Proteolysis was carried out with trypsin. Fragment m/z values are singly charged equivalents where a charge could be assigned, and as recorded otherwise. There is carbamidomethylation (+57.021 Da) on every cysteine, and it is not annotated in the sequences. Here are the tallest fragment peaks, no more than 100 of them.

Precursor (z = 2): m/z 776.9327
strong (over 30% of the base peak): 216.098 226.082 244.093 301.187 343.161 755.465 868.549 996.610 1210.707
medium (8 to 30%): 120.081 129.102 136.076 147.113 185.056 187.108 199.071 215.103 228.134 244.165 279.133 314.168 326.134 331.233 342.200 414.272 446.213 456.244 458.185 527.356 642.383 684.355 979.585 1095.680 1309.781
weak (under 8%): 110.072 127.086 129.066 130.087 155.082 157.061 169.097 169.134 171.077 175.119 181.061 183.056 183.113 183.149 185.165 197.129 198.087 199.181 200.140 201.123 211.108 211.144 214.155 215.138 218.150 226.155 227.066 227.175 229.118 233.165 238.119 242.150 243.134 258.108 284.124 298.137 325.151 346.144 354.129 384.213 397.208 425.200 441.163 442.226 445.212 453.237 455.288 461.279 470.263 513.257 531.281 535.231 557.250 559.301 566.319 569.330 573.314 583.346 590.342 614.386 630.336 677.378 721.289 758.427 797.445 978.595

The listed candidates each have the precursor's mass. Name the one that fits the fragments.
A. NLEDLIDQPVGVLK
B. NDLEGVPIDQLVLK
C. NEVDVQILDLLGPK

C, which is NEVDVQILDLLGPK. Number of matched b and y ions: 2 for A, 3 for B and 15 for C.

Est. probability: 99%
Labelled peaks:
* 147.113 = y1
* 244.165 = y2
* 301.187 = y3
* 414.272 = y4
* 527.356 = y5
* 642.383 = y6
* 755.465 = y7
* 868.549 = y8
* 996.610 = y9
* 1095.680 = y10
* 1210.707 = y11
* 1309.781 = y12
* 244.093 = b2
* 343.161 = b3
* 458.185 = b4
* 129.102 = y1-H2O
* 130.087 = y1-NH3
* 226.155 = y2-H2O
* 978.595 = y9-H2O
* 979.585 = y9-NH3
* 226.082 = b2-H2O
* 227.066 = b2-NH3
* 325.151 = b3-H2O
* 326.134 = b3-NH3
* 441.163 = b4-NH3
* 216.098 = a2
* 127.086 = internal-GP-CO
* 155.082 = internal-GP
* 187.108 = internal-VD-CO
* 199.181 = internal-IL-CO
* 200.140 = internal-VQ-CO
* 201.123 = internal-EV-CO
* 211.108 = internal-EV-H2O
* 214.155 = internal-QI-CO
* 215.103 = internal-VD
* 227.175 = internal-IL
* 228.134 = internal-VQ
* 229.118 = internal-EV
* 242.150 = internal-QI
* 342.200 = internal-ILD
* 455.288 = internal-ILDL
* 456.244 = internal-DVQI
* 470.263 = internal-QILD